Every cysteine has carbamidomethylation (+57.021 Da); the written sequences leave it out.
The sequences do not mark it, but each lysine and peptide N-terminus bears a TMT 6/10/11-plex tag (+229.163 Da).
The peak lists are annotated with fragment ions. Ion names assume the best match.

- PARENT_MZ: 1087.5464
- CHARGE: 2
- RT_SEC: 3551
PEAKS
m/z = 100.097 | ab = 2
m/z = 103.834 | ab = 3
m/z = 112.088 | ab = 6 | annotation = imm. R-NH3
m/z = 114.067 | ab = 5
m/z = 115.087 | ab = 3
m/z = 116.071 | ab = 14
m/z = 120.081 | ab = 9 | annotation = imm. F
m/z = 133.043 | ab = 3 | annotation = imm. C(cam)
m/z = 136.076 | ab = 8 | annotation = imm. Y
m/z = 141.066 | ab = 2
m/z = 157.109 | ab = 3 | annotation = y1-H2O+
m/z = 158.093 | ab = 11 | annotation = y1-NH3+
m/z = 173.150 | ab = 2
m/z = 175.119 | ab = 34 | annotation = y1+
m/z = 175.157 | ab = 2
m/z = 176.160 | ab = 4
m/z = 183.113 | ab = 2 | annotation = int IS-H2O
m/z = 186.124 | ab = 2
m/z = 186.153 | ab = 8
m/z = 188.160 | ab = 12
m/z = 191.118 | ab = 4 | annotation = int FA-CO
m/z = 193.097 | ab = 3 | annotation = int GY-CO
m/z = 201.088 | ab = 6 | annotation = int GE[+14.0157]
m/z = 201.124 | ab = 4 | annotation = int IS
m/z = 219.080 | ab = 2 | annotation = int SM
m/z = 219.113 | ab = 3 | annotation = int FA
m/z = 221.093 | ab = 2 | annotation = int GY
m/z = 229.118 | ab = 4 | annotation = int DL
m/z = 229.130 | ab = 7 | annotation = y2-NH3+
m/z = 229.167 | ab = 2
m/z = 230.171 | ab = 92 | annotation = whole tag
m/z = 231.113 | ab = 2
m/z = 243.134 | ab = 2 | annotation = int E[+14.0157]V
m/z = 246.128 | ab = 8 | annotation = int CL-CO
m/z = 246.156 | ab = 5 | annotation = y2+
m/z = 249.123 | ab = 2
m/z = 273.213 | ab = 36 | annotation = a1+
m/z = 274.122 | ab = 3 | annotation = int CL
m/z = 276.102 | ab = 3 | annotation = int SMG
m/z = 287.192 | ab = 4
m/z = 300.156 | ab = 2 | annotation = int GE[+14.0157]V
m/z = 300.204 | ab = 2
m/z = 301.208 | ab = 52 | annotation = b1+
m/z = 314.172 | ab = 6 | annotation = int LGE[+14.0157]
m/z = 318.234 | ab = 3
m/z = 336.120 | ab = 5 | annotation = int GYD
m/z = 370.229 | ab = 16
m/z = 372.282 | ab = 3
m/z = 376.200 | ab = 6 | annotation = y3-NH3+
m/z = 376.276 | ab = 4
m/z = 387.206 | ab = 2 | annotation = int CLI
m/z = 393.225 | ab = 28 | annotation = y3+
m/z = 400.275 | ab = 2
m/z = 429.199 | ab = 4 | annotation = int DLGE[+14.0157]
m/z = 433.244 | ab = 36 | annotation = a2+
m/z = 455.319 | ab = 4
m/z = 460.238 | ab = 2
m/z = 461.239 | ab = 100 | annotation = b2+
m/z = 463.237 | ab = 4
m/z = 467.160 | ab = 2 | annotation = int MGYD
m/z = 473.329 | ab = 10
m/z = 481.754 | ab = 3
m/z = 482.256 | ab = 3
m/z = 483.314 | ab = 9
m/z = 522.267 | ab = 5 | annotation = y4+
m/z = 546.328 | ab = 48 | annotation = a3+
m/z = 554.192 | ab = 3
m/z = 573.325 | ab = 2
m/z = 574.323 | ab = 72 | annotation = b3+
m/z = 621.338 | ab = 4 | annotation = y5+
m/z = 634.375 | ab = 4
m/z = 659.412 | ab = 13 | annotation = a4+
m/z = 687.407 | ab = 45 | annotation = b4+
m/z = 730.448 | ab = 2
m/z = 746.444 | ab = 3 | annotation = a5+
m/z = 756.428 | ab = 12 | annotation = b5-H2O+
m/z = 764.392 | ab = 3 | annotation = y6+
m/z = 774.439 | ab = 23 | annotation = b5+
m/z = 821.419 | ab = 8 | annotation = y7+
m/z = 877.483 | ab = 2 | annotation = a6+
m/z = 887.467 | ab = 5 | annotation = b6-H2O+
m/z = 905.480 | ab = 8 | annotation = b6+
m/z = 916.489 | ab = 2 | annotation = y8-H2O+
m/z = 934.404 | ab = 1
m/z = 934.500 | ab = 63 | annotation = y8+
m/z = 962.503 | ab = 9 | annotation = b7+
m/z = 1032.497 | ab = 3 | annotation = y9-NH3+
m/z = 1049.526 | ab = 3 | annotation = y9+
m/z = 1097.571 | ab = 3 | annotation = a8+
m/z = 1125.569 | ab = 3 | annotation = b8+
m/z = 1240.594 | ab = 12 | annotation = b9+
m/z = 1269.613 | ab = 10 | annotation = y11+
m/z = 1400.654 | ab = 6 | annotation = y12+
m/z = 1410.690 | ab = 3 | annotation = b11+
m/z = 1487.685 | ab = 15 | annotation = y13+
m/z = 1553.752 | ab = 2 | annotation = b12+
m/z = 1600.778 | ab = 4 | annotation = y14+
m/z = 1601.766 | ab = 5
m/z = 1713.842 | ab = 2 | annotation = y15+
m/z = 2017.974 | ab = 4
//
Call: ACLISMGYDLGE[+14.0157]VEFAR
Assignment confidence: probable, 90%
Theoretical neutral mass: 2173.0751 Da; Precursor error: +1.5 ppm; Explained intensity: 85%; Bond coverage: 16 of 16; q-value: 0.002; Taxon: Mus musculus; Measured neutral mass: 2173.078 Da

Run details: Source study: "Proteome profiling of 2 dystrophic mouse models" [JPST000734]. In terms of species, the sample is from Mus musculus. Experimental condition: strain: C57BL/6 background; material: tibialis anterior muscle; health: mixed: healthy and Duchenne muscular dystrophy models; time: 16 weeks of age; multiplexed genotypes: wild type, mdx, mdx52 (3 mice each); fraction: IEF fraction 39. Digestion: trypsin. Fragmentation was carried out by HCD, with Q Exactive as the instrument.